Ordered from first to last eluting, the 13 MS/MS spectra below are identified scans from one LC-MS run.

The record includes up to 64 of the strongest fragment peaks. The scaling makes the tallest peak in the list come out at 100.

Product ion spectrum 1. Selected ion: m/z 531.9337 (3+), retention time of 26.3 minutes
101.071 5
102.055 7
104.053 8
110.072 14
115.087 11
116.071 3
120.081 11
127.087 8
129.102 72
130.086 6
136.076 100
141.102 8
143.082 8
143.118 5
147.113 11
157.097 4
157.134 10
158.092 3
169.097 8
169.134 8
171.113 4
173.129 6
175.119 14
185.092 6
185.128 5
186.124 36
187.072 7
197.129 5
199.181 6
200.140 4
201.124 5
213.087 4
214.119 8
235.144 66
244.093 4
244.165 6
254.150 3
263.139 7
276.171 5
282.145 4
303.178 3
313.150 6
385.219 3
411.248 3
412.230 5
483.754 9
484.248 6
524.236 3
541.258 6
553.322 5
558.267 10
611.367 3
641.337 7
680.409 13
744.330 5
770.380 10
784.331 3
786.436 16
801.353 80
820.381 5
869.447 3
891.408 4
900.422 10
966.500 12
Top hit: NVEGLDPVETQHQK
Confidence: almost certain, 99%
Elemental formula: C67H108N20O25; Calculated monoisotopic mass: 1592.7794 Da; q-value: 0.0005; Observed mass: 1592.779 Da; Order not fixed by the main ion series: N1-V2, E3-D6, T10-Q11, H12-Q13
Peak assignments: 101.071 [Q immonium]; 102.055 [E immonium]; 110.072 [H immonium]; 129.102 [y1-18]; 130.086 [y1-17]; 147.113 [y1]; 186.124 [a2]; 214.119 [b2]; 412.230 [y3]; 483.754 [y8^2]; 641.337 [y5]; 770.380 [y6]; 869.447 [y7]; 966.500 [y8]
Looks chimeric with: YVGGEYGYR (2+), giving 175.119 [y1]; 263.139 [b2]; 558.267 [y4]; 744.330 [y6]; 801.353 [y7]; 900.422 [y8]

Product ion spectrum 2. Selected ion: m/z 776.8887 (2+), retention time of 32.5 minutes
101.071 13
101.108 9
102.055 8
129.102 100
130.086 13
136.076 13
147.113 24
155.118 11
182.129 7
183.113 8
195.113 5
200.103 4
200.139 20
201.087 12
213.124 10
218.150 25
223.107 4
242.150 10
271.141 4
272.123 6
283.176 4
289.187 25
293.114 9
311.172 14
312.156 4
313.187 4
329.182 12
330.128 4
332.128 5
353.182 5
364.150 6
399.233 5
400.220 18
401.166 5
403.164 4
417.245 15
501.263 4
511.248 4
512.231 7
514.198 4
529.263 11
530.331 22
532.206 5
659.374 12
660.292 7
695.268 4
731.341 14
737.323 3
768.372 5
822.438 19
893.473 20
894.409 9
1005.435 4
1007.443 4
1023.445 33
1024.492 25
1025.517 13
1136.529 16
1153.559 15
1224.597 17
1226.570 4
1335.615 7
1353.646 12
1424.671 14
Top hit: KAEAEMAYELQAAK
Confidence: almost certain, 99%
Elemental formula: C67H109N17O23S; Calculated monoisotopic mass: 1551.7603 Da; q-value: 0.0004; Observed mass: 1551.763 Da; Order not fixed by the main ion series: none
Peak assignments: 101.071 [Q immonium]; 101.108 [a1]; 102.055 [E immonium]; 129.102 [y1-18]; 130.086 [y1-17]; 136.076 [Y immonium]; 147.113 [y1]; 182.129 [b2-18]; 183.113 [b2-17]; 200.103 [internal QA]; 200.139 [b2]; 201.087 [internal AE]; 218.150 [y2]; 242.150 [internal LQ]; 271.141 [internal QAA]; 272.123 [internal AEA]; 289.187 [y3]; 293.114 [internal YE]; 311.172 [b3-18]; 312.156 [b3-17]; 313.187 [internal LQA]; 329.182 [b3]; 330.128 [internal EAE]; 332.128 [internal AEM]; 364.150 [internal AYE]; 399.233 [y4-18]; 400.220 [b4]; 401.166 [internal AEAE]; 403.164 [internal AEMA]; 417.245 [y4]; 501.263 [a5]; 511.248 [b5-18]; 512.231 [b9^2]; 529.263 [b5]; 530.331 [y5]; 659.374 [y6]; 731.341 [b7]; 768.372 [p-17^2]; 822.438 [y7]; 893.473 [y8]; 894.409 [b8]; 1005.435 [b9-18]; 1023.445 [b9]; 1136.529 [b10]; 1153.559 [y10]; 1224.597 [y11]; 1335.615 [b12]; 1353.646 [y12]; 1424.671 [y13]

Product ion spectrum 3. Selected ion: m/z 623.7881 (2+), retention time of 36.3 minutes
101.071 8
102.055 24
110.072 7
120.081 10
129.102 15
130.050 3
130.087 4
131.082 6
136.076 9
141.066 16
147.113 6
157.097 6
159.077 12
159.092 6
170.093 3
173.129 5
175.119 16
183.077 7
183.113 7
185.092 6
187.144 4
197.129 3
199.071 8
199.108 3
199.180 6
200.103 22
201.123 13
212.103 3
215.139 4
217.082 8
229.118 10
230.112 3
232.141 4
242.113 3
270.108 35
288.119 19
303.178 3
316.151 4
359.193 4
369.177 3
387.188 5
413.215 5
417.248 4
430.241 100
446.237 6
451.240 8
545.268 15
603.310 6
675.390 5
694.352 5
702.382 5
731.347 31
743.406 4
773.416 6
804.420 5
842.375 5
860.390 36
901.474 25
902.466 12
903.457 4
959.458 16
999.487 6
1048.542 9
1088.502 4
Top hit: ASEVEWDPTGR
Confidence: almost certain, 99%
Elemental formula: C53H79N15O20; Calculated monoisotopic mass: 1245.5626 Da; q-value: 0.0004; Observed mass: 1245.562 Da; Order not fixed by the main ion series: A1-S2, P8-T9
Peak assignments: 102.055 [E immonium]; 131.082 [a2]; 141.066 [b2-18]; 159.077 [b2]; 159.092 [W immonium]; 175.119 [y1]; 199.071 [internal SE-18]; 199.108 [internal PT]; 201.123 [internal EV-28]; 217.082 [internal SE]; 229.118 [internal EV]; 232.141 [y2]; 270.108 [b3-18]; 288.119 [b3]; 316.151 [internal SEV]; 359.193 [a4]; 369.177 [b4-18]; 387.188 [b4]; 413.215 [y4-17]; 430.241 [y4]; 545.268 [y5]; 731.347 [y6]; 842.375 [y7-18]; 860.390 [y7]; 959.458 [y8]; 1088.502 [y9]
Looks chimeric with: LTQEAVADLER (2+), giving 215.139 [b2]; 417.248 [y3]; 603.310 [y5]; 702.382 [y6]; 773.416 [y7]

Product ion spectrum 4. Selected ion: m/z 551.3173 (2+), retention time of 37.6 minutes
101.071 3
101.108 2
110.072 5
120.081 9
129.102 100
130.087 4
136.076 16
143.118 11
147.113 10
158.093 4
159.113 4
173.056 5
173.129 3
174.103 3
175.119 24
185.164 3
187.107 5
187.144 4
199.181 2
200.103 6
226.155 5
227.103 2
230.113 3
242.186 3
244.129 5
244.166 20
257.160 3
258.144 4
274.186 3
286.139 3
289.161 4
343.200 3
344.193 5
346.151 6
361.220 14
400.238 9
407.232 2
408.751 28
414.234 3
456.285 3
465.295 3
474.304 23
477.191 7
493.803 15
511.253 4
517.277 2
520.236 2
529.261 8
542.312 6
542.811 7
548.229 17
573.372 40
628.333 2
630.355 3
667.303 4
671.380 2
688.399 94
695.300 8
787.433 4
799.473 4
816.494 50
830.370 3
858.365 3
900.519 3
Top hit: DGIKDVISVR
Confidence: almost certain, 99%
Elemental formula: C47H84N14O16; Calculated monoisotopic mass: 1100.6190 Da; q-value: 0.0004; Observed mass: 1100.620 Da; Order not fixed by the main ion series: none
Peak assignments: 101.108 [K immonium]; 158.093 [y1-17]; 159.113 [internal SV-28]; 173.056 [b2]; 175.119 [y1]; 187.107 [internal SV]; 242.186 [internal IK]; 244.129 [internal KD]; 257.160 [y2-17]; 258.144 [a3]; 274.186 [y2]; 286.139 [b3]; 343.200 [internal KDV]; 344.193 [y3-17]; 361.220 [y3]; 400.238 [y7-17^2]; 408.751 [y7^2]; 414.234 [b4]; 456.285 [internal IKDV]; 465.295 [y8^2]; 474.304 [y4]; 493.803 [y9^2]; 511.253 [b5-18]; 529.261 [b5]; 542.312 [p-18^2]; 542.811 [p-18^2 M+1]; 573.372 [y5]; 628.333 [b6]; 688.399 [y6]; 799.473 [y7-17]; 816.494 [y7]

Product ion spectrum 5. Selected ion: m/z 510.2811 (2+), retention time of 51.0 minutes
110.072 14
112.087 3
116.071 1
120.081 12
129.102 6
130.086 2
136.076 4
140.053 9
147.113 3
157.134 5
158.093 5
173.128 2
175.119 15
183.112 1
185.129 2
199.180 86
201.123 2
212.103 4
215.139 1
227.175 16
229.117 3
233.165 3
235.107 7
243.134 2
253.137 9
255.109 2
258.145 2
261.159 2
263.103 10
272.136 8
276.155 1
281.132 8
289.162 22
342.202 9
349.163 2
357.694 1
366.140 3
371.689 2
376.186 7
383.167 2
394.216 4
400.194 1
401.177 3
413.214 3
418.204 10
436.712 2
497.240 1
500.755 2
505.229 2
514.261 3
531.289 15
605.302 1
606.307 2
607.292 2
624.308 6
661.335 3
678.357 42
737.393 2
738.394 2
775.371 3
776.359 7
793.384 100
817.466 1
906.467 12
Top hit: LIDFLENR
Confidence: almost certain, 99%
Elemental formula: C46H74N12O14; Calculated monoisotopic mass: 1018.5447 Da; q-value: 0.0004; Observed mass: 1018.548 Da; Order not fixed by the main ion series: none
Peak assignments: 112.087 [R-17 immonium]; 120.081 [F immonium]; 158.093 [y1-17]; 175.119 [y1]; 199.180 [a2]; 201.123 [internal ID-28]; 215.139 [internal LE-28]; 227.175 [b2]; 229.117 [internal ID]; 233.165 [internal FL-28]; 235.107 [internal DF-28]; 243.134 [internal LE]; 261.159 [internal FL]; 263.103 [internal DF]; 272.136 [y2-17]; 289.162 [y2]; 342.202 [b3]; 376.186 [internal IDF]; 400.194 [y3-18]; 401.177 [y3-17]; 418.204 [y3]; 505.229 [internal DFLE]; 514.261 [y4-17]; 531.289 [y4]; 661.335 [y5-17]; 678.357 [y5]; 775.371 [y6-18]; 776.359 [y6-17]; 793.384 [y6]; 906.467 [y7]

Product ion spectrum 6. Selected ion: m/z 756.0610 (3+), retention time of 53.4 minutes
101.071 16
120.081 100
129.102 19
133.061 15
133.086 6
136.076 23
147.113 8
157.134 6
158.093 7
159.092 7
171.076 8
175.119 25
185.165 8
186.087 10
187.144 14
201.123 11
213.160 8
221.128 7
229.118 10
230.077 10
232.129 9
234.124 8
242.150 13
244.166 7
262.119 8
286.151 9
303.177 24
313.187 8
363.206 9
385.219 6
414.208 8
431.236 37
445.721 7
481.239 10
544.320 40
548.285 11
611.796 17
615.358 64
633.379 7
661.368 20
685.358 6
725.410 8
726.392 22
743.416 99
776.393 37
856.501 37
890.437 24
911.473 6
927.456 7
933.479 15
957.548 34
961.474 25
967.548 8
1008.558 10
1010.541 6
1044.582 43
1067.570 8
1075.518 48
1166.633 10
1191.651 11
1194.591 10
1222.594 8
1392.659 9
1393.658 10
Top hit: LRDYIDNANFSTIQALQQR
Confidence: almost certain, 99%
Elemental formula: C98H156N30O32; Calculated monoisotopic mass: 2265.1502 Da; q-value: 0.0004; Observed mass: 2265.161 Da; Order not fixed by the main ion series: L1-D3
Peak assignments: 101.071 [Q immonium]; 120.081 [F immonium]; 136.076 [Y immonium]; 158.093 [y1-17]; 175.119 [y1]; 186.087 [internal NA]; 201.123 [internal ID-28]; 229.118 [internal ID]; 230.077 [internal DN]; 234.124 [internal NF-28]; 242.150 [internal IQ]; 262.119 [internal NF]; 286.151 [y2-17]; 303.177 [y2]; 313.187 [internal IQA]; 385.219 [b3]; 414.208 [y3-17]; 431.236 [y3]; 445.721 [b7^2]; 481.239 [b8^2]; 544.320 [y4]; 548.285 [b4]; 611.796 [b10^2]; 615.358 [y5]; 661.368 [b5]; 726.392 [y6-17]; 743.416 [y6]; 776.393 [b6]; 856.501 [y7]; 890.437 [b7]; 933.479 [a8]; 957.548 [y8]; 961.474 [b8]; 1044.582 [y9]; 1075.518 [b9]; 1191.651 [y10]; 1194.591 [a10]; 1222.594 [b10]; 1392.659 [b12-18]; 1393.658 [b12-18 M+1]

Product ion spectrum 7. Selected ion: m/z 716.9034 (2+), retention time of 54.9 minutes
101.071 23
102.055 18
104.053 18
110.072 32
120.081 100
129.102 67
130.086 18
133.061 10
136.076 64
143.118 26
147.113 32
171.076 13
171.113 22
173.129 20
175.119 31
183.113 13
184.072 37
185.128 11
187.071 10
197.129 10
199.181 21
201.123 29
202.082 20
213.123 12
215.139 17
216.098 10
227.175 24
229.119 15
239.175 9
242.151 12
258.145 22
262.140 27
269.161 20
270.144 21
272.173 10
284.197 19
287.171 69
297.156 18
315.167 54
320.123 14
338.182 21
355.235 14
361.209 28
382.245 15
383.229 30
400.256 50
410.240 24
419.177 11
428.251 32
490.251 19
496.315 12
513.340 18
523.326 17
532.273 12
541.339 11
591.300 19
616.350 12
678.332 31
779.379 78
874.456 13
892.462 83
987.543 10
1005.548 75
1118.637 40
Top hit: GSGLLLLTSTEVDK
Confidence: almost certain, 99%
Elemental formula: C62H109N15O23; Calculated monoisotopic mass: 1431.7821 Da; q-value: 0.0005; Observed mass: 1431.792 Da; Order not fixed by the main ion series: G1-G3
Peak assignments: 102.055 [E immonium]; 129.102 [y1-18]; 130.086 [y1-17]; 143.118 [internal GL-28]; 147.113 [y1]; 171.113 [internal GL]; 184.072 [b3-18]; 197.129 [internal LT-18]; 199.181 [internal LL-28]; 201.123 [internal EV-28]; 202.082 [b3]; 215.139 [internal LT]; 227.175 [internal LL]; 229.119 [internal EV]; 258.145 [internal SGL]; 262.140 [y2]; 284.197 [internal GLL]; 287.171 [a4]; 297.156 [b4-18]; 315.167 [b4]; 361.209 [y3]; 400.256 [a5]; 410.240 [b5-18]; 419.177 [internal TSTE]; 428.251 [b5]; 490.251 [y4]; 513.340 [a6]; 523.326 [b6-18]; 541.339 [b6]; 591.300 [y5]; 678.332 [y6]; 779.379 [y7]; 874.456 [y8-18]; 892.462 [y8]; 987.543 [y9-18]; 1005.548 [y9]; 1118.637 [y10]

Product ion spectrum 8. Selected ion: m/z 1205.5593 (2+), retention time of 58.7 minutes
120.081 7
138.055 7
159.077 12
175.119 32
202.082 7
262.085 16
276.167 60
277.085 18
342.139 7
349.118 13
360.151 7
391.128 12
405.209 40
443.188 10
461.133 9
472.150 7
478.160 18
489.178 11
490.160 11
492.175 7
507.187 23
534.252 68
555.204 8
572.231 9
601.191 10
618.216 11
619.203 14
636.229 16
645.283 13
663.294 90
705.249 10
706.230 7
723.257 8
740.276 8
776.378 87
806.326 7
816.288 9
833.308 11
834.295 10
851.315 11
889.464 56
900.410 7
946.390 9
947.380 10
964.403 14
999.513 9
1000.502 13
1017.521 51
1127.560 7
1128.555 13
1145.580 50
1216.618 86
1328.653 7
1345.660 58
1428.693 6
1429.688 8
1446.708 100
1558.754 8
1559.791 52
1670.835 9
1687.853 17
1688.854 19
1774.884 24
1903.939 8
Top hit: SASNM[Oxidation]ESQLTEAQQLLEEETR
Confidence: almost certain, 99%
Elemental formula: C96H160N28O42S; Calculated monoisotopic mass: 2409.0966 Da; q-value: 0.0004; Observed mass: 2409.104 Da; Order not fixed by the main ion series: S1-A2, S3-N4
Peak assignments: 159.077 [b2]; 175.119 [y1]; 202.082 [internal SN]; 262.085 [internal NM[Oxidation]]; 276.167 [y2]; 277.085 [internal M[Oxidation]E]; 342.139 [b4-18]; 349.118 [internal SNM[Oxidation]]; 360.151 [b4]; 391.128 [internal NM[Oxidation]E]; 405.209 [y3]; 443.188 [b5-64]; 478.160 [internal SNM[Oxidation]E]; 489.178 [b5-18]; 490.160 [b5-17]; 492.175 [internal M[Oxidation]ESQ]; 507.187 [b5]; 534.252 [y4]; 572.231 [b6-64]; 618.216 [b6-18]; 619.203 [b6-17]; 636.229 [b6]; 645.283 [y5-18]; 663.294 [y5]; 705.249 [b7-18]; 706.230 [b7-17]; 723.257 [b7]; 776.378 [y6]; 833.308 [b8-18]; 834.295 [b8-17]; 851.315 [b8]; 889.464 [y7]; 900.410 [b9-64]; 946.390 [b9-18]; 947.380 [b9-17]; 964.403 [b9]; 999.513 [y8-18]; 1000.502 [y8-17]; 1017.521 [y8]; 1127.560 [y9-18]; 1128.555 [y9-17]; 1145.580 [y9]; 1216.618 [y10]; 1345.660 [y11]; 1428.693 [y12-18]; 1429.688 [y12-17]; 1446.708 [y12]; 1559.791 [y13]; 1670.835 [y14-17]; 1687.853 [y14]; 1688.854 [y14 M+1]; 1774.884 [y15]; 1903.939 [y16]

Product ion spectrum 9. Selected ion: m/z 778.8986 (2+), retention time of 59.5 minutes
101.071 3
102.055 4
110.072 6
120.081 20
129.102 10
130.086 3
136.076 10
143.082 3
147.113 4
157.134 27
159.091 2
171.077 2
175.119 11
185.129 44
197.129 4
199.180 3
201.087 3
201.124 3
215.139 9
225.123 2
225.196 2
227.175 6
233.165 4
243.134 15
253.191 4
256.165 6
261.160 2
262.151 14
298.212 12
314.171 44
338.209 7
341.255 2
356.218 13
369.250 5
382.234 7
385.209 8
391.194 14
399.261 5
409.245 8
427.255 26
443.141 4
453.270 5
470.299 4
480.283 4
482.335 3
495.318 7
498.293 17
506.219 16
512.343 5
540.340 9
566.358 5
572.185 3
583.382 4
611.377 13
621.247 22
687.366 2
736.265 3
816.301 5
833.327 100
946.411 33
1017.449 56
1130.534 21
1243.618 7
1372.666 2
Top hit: ALELLALPDDDESR
Confidence: almost certain, 99%
Elemental formula: C66H109N17O26; Calculated monoisotopic mass: 1555.7730 Da; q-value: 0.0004; Observed mass: 1555.783 Da; Order not fixed by the main ion series: A1-L2, P8-D9
Peak assignments: 102.055 [E immonium]; 157.134 [a2]; 175.119 [y1]; 185.129 [b2]; 199.180 [internal LL-28]; 215.139 [internal LE-28]; 225.123 [internal LE-18]; 227.175 [internal LL]; 243.134 [internal LE]; 262.151 [y2]; 298.212 [internal LLA]; 314.171 [b3]; 338.209 [internal LEL-18]; 356.218 [internal LEL]; 391.194 [y3]; 399.261 [a4]; 409.245 [b4-18]; 427.255 [b4]; 443.141 [internal PDDD]; 506.219 [y4]; 512.343 [a5]; 540.340 [b5]; 572.185 [internal PDDDE]; 583.382 [a6]; 611.377 [b6]; 621.247 [y5]; 816.301 [y7-17]; 833.327 [y7]; 946.411 [y8]; 1017.449 [y9]; 1130.534 [y10]; 1243.618 [y11]; 1372.666 [y12]

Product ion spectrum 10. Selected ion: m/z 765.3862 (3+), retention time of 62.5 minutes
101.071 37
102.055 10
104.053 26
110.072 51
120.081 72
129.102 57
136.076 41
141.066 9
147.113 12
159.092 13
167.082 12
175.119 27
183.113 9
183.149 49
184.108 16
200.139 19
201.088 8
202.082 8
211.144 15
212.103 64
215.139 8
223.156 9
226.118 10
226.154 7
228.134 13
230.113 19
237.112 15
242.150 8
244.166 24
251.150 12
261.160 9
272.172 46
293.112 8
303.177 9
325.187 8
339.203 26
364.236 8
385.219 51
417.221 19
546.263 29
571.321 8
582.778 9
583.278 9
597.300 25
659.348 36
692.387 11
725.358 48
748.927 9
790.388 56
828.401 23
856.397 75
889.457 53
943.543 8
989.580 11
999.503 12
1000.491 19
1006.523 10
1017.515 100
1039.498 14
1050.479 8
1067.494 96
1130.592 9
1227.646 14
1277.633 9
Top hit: RLDPDQMPNPIQVMIENQR
Confidence: almost certain, 99%
Elemental formula: C96H160N30O31S2; Calculated monoisotopic mass: 2293.1307 Da; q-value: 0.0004; Observed mass: 2293.137 Da; Order not fixed by the main ion series: R1-D3, P4-D5, P8-N9
Peak assignments: 101.071 [Q immonium]; 102.055 [E immonium]; 104.053 [M immonium]; 175.119 [y1]; 183.149 [internal PI-28]; 184.108 [b3-18^2]; 200.139 [internal QV-28]; 211.144 [internal PI]; 212.103 [internal PN]; 228.134 [internal QV]; 242.150 [internal IQ]; 303.177 [y2]; 325.187 [internal NPI]; 339.203 [internal PIQ]; 385.219 [b3]; 417.221 [y3]; 546.263 [y4]; 582.778 [b10^2]; 583.278 [b10^2 M+1]; 597.300 [b5]; 659.348 [y5]; 725.358 [b6]; 790.388 [y6]; 828.401 [a7]; 856.397 [b7]; 889.457 [y7]; 999.503 [y8-18]; 1000.491 [y8-17]; 1017.515 [y8]; 1039.498 [a9]; 1067.494 [b9]; 1130.592 [y9]; 1227.646 [y10]; 1277.633 [b11]

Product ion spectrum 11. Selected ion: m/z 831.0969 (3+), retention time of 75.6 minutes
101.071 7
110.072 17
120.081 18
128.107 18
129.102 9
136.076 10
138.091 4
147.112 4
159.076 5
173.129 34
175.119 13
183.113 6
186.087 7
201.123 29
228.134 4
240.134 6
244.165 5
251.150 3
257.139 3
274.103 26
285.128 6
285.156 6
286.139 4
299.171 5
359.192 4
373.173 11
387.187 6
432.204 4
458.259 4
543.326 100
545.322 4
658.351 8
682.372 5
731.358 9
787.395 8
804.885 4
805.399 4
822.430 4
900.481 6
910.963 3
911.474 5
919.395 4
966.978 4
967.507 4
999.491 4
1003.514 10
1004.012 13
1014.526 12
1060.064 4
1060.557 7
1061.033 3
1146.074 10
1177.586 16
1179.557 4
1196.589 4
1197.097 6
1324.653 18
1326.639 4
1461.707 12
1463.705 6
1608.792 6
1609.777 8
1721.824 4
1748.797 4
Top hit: VTGDLGQVLFHFYNLEDPASIR
Confidence: almost certain, 99%
Elemental formula: C114H171N29O34; Calculated monoisotopic mass: 2490.2543 Da; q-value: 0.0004; Observed mass: 2490.269 Da; Order not fixed by the main ion series: G3-D4, G6-Q7, V8-L9, P18-I21
Peak assignments: 101.071 [Q immonium]; 110.072 [H immonium]; 120.081 [F immonium]; 136.076 [Y immonium]; 159.076 [internal TG]; 173.129 [a2]; 175.119 [y1]; 183.113 [b2-18]; 186.087 [internal GQ]; 201.123 [b2]; 228.134 [internal QV]; 240.134 [b3-18]; 274.103 [internal TGD]; 285.156 [internal GQV]; 286.139 [internal GDL]; 299.171 [internal LGQ]; 373.173 [b4]; 387.187 [internal TGDL]; 432.204 [internal FHF]; 543.326 [y5]; 658.351 [y6]; 731.358 [y12^2]; 787.395 [y7]; 804.885 [y13^2]; 900.481 [y8]; 910.963 [y15^2]; 1003.514 [y17^2]; 1004.012 [y17^2 M+1]; 1014.526 [y9]; 1060.064 [y18^2]; 1060.557 [y18^2 M+1]; 1146.074 [y20^2]; 1177.586 [y10]; 1196.589 [y21^2]; 1197.097 [y21^2 M+1]; 1324.653 [y11]; 1461.707 [y12]; 1608.792 [y13]

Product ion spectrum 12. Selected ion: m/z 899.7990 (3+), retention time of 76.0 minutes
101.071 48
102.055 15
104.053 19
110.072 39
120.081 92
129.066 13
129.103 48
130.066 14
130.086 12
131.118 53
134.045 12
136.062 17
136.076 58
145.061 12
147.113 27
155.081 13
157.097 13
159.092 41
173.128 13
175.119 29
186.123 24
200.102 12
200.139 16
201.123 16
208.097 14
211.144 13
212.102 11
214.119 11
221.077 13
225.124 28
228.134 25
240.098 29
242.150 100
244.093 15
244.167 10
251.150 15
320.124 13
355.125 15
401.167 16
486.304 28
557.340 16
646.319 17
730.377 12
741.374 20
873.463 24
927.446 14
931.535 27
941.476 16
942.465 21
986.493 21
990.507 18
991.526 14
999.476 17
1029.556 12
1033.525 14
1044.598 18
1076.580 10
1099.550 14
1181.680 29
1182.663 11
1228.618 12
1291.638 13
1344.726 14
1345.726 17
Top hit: IQQDFSSGLYDVYHLNFLAPITR
Confidence: highly likely, 90%
Elemental formula: C125H185N31O36; Calculated monoisotopic mass: 2696.3599 Da; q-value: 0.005; Observed mass: 2696.375 Da; Order not fixed by the main ion series: I1-Q2, Q3-F5, S6-V12, H14-L15, N16-L18, P20-T22
Peak assignments: 101.071 [Q immonium]; 110.072 [H immonium]; 120.081 [F immonium]; 136.076 [Y immonium]; 175.119 [y1]; 186.123 [y3-18^2]; 225.124 [b2-17]; 242.150 [b2]; 486.304 [y4]; 557.340 [y5]; 931.535 [y8]; 1033.525 [y18^2]; 1181.680 [y10]; 1228.618 [y21^2]; 1344.726 [y11]; 1345.726 [y11 M+1]

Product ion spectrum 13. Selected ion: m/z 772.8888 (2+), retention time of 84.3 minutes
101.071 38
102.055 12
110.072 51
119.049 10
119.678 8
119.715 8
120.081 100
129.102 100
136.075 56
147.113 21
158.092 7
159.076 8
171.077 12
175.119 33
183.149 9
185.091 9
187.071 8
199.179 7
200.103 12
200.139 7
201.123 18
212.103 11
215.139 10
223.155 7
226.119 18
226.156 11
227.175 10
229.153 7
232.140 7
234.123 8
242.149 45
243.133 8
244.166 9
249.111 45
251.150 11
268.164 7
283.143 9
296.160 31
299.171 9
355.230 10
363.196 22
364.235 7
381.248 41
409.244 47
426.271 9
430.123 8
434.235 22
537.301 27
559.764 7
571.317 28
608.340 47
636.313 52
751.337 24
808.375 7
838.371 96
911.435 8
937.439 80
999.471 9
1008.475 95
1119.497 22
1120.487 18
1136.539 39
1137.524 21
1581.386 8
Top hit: [Gln->pyro-Glu]-QALLQAVSDAMASTR
Confidence: almost certain, 99%
Elemental formula: C64H109N19O23S; Calculated monoisotopic mass: 1543.7664 Da; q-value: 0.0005; Observed mass: 1543.763 Da; Order not fixed by the main ion series: Q1-L3, A10-M11, S13-T14
Peak assignments: 101.071 [Q immonium]; 158.092 [y1-17]; 159.076 [internal AS]; 175.119 [y1]; 187.071 [internal DA]; 199.179 [internal LL-28]; 200.103 [internal QA]; 227.175 [internal LL]; 242.149 [internal LQ]; 268.164 [a3]; 296.160 [b3]; 299.171 [internal QAV]; 363.196 [y3]; 381.248 [a4]; 409.244 [b4]; 426.271 [internal ALLQ]; 434.235 [y4]; 537.301 [b5]; 559.764 [y11-18^2]; 608.340 [b6]; 636.313 [y6]; 751.337 [y7]; 838.371 [y8]; 937.439 [y9]; 1008.475 [y10]; 1136.539 [y11]

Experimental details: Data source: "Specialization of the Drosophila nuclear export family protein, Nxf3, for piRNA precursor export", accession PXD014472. The sample was prepared from Drosophila melanogaster. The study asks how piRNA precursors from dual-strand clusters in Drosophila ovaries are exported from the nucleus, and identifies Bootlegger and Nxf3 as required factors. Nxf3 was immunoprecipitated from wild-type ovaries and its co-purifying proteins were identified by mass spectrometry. Ovaries from about 100 w1118 flies lysed in RIPA buffer, Nxf3 immunoprecipitated with an antibody on protein A/G magnetic beads, trypsin-digested on beads, analysed on a Q Exactive HF and searched with SequestHT in Proteome Discoverer 2.2. Sample conditions: strain: w1118; material: ovary; genotype: wild type (control); time: 3-5 days old; treatment: Nxf3 immunoprecipitation; extract: anti-Nxf3 immunoprecipitate, on-bead trypsin digest. The protease used was trypsin. The instrument in this experiment was Q Exactive HF; ions were fragmented by HCD.